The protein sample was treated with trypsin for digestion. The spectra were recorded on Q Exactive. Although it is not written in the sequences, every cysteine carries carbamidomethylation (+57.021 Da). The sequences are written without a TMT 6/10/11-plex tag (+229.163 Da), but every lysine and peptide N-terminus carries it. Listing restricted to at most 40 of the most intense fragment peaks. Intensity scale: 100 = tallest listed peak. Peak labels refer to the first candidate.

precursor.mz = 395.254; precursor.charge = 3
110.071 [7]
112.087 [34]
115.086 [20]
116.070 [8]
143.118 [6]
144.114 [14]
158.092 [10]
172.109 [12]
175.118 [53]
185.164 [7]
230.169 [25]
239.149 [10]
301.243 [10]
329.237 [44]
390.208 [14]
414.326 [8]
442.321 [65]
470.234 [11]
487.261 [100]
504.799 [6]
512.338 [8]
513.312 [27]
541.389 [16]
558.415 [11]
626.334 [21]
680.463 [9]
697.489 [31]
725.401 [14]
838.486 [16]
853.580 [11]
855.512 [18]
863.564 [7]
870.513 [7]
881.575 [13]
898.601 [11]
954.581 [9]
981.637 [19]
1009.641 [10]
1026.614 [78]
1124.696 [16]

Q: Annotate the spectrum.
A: 175.118 -> y1 +R, 390.208 -> y3 +SQ, 487.261 -> y4 +P, 855.512 -> y7 +IVR, 329.237 -> b1 +V, 442.321 -> b2 +I, 541.389 -> b3 +V, 697.489 -> b4 +R, 881.575 -> b6 +PS, 1009.641 -> b7 +Q, 158.092 -> y1-17, 470.234 -> y4-17, 626.334 -> y5-17, 725.401 -> y6-17, 838.486 -> y7-17, 680.463 -> b4-17, 863.564 -> b6-18, 301.243 -> a1, 414.326 -> a2, 853.580 -> a6, 981.637 -> a7, 112.087 -> R-17 immonium, 230.169 -> tag ion

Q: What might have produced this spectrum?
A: VIVRPSQR
Estimated confidence: 0.99

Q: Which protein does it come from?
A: SMB domain-containing protein (NEMVEDRAFT_v1g226328, A7RLY4), residues 119 to 126.

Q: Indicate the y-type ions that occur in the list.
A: y1, y3, y4 and y7.